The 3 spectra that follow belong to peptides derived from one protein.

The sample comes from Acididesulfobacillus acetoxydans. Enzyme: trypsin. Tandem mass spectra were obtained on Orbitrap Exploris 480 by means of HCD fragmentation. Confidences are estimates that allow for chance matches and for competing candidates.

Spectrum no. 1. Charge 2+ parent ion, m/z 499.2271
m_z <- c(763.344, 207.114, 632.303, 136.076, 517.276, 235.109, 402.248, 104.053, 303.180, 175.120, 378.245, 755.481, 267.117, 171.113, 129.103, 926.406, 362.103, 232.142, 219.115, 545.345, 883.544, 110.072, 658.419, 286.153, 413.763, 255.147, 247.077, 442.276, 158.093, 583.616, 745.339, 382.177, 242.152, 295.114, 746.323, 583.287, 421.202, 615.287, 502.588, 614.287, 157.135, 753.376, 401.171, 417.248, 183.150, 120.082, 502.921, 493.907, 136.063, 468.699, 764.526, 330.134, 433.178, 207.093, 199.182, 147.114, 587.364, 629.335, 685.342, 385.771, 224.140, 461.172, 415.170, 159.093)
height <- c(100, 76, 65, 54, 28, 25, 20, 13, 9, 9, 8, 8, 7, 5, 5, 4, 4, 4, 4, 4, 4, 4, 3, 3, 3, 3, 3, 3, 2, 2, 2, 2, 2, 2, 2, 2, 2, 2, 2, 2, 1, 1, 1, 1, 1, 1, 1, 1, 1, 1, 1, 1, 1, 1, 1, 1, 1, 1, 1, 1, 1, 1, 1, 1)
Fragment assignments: 104.05 is Imm-M, 136.08 is Imm-Y, 158.09 is y1-NH3, 171.11 is internal-VA, 175.12 is y1, 207.11 is a2, 232.14 is y2, 235.11 is b2, 247.08 is internal-MD, 267.12 is internal-YM-CO, 286.15 is y3-NH3, 295.11 is internal-YM, 303.18 is y3, 330.13 is internal-DDV, 362.10 is internal-MDD, 382.18 is y7^2, 401.17 is internal-DDVA, 402.25 is y4, 461.17 is internal-MDDV, 517.28 is y5, 614.29 is y6-H2O, 632.30 is y6, 745.34 is y7-H2O, 746.32 is y7-NH3, 763.34 is y7, 926.41 is y8
ID: AYMDDVAGR (99%)

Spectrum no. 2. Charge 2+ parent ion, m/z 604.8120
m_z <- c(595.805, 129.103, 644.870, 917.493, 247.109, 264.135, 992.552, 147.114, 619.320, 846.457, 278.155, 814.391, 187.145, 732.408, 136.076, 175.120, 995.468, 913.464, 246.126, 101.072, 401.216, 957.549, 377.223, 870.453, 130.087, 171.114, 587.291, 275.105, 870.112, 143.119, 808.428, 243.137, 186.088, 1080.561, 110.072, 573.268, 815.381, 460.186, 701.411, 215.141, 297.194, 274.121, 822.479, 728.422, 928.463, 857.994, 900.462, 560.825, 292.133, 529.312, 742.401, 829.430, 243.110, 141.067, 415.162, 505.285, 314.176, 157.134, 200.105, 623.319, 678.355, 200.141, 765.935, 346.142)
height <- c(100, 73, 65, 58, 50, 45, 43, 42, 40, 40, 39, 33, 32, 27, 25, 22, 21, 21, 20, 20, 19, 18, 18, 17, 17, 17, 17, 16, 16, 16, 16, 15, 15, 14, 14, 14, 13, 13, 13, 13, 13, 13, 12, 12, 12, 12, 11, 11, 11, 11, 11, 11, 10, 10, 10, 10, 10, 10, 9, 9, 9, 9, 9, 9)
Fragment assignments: 101.07 is a1, 129.10 is y1-H2O, 130.09 is y1-NH3, 136.08 is Imm-Y, 147.11 is y1, 186.09 is internal-AN, 243.11 is internal-NQ, 264.14 is a2, 274.12 is b2-H2O, 275.11 is b2-NH3, 278.16 is y2, 292.13 is b2, 346.14 is b3-NH3, 377.22 is y3, 460.19 is b4-NH3, 505.29 is y4, 573.27 is b5-NH3, 595.81 is parent-H2O^2, 619.32 is y5, 732.41 is y6, 814.39 is b7-H2O, 815.38 is b7-NH3, 829.43 is y7-NH3, 846.46 is y7, 900.46 is y8-NH3, 913.46 is b8-H2O, 917.49 is y8, 1080.56 is y9
ID: QYANLNQVMK (99%)

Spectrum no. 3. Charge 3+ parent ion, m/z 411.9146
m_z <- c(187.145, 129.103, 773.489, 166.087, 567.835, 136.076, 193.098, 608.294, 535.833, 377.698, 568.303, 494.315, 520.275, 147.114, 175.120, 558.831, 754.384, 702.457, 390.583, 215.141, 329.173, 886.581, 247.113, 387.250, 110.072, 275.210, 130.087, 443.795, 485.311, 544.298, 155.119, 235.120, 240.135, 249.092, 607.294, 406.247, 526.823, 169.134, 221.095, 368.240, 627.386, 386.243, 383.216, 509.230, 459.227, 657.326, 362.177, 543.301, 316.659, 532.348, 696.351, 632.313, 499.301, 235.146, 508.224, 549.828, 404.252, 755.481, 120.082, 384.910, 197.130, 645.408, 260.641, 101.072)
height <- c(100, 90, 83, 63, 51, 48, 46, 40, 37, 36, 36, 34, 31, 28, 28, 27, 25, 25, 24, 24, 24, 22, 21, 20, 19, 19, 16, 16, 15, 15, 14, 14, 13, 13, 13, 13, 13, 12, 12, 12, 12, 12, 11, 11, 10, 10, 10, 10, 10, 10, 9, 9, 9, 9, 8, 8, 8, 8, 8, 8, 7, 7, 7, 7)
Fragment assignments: 129.10 is y1-H2O, 130.09 is y1-NH3, 147.11 is y1, 247.11 is b2, 275.21 is y2, 362.18 is internal-M(+15.99)TI, 386.24 is y3-H2O, 387.25 is y7^2, 390.58 is parent-CH4SO^3, 404.25 is y3, 443.80 is y8^2, 485.31 is y9-H2O^2, 494.32 is y9^2, 532.35 is y4, 535.83 is y10-CH4SO^2, 558.83 is y10-H2O^2, 567.84 is y10^2, 702.46 is y6, 755.48 is y7-H2O, 773.49 is y7, 886.58 is y8
ID: VM(+15.99)TIAGLKEKK (99%)

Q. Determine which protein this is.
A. 3-methyl-2-oxobutanoate hydroxymethyltransferase (panB, A0A8S0VW86).

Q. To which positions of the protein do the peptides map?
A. VMTIAGLKEKK (13-23), QYANLNQVMK (244-253), AYMDDVAGR (258-266).

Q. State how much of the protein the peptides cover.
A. Residue count: 30 covered of 299 total (10%).